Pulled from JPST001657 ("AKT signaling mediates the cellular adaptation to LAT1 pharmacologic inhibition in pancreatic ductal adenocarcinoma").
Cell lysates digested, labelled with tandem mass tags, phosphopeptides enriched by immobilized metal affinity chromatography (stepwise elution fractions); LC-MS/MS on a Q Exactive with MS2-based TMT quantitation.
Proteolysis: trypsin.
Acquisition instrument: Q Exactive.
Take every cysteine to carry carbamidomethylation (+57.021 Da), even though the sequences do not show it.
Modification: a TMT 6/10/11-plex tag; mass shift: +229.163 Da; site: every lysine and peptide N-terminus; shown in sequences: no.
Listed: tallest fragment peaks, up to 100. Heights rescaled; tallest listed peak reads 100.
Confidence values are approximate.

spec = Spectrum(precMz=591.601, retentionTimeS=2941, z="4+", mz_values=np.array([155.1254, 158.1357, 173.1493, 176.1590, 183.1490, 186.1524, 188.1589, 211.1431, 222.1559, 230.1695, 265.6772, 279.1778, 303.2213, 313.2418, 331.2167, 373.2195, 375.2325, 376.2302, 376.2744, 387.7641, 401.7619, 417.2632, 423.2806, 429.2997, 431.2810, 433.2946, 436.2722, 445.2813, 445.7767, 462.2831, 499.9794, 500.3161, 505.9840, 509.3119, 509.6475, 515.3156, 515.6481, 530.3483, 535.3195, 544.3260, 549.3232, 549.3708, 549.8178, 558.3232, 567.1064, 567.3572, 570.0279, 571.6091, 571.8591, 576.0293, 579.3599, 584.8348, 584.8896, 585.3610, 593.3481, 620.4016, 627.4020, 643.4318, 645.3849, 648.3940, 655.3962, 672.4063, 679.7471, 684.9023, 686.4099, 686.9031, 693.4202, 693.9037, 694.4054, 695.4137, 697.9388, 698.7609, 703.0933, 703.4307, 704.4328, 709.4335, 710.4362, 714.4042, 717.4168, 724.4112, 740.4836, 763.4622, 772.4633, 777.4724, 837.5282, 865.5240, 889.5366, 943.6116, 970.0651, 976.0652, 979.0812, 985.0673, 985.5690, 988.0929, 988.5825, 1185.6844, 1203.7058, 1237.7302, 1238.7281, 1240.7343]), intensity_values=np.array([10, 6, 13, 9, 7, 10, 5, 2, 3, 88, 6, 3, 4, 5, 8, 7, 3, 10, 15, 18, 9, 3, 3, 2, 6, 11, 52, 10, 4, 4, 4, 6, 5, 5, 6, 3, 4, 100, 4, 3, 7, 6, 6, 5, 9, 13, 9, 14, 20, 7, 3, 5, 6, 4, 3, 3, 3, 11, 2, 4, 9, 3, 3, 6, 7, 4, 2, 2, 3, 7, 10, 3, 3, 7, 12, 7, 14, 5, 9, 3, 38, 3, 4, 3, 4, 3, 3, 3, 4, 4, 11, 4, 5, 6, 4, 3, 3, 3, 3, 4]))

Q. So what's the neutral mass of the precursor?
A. It comes to 2362.375 Da, via (m/z − 1.00728) × 4.

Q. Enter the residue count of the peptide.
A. It has 13 residues.

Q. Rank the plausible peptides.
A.
#1 TNKS[Phospho]PEAKPLPGK, probability 0.99

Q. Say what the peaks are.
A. 230.17 [tag ion] | 265.68 [y(3) 2+] | 303.22 [a(1)] | 331.22 [b(1)] | 376.27 [y(1)] | 401.76 [b(3) 2+] | 417.26 [a(2)] | 433.29 [y(2)] | 436.27 [b(4)-H3PO4 2+] | 530.35 [y(3)] | 549.32 [b(6)-H3PO4 2+] | 549.37 [y(6) 2+] | 567.11 [precursor-H3PO4 4+] | 567.36 [precursor-H3PO4 4+ M+1] | 584.83 [b(7)-H3PO4 2+] | 584.89 [y(7) 2+] | 643.43 [y(4)] | 655.40 [PEAK internal] | 697.94 [y(9) 2+] | 740.48 [y(5)] | 763.46 [b(8)-H3PO4 2+]

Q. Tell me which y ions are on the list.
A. y1, y2, y3, y4, y5, y6, y7 and y9.

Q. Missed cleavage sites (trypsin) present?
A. Number missed: 1, directly after K3.

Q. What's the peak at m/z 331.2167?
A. Peak at m/z 331.2167, assigned b(1): the first residue (T), charge 1+.

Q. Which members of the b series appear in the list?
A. b1 and b3.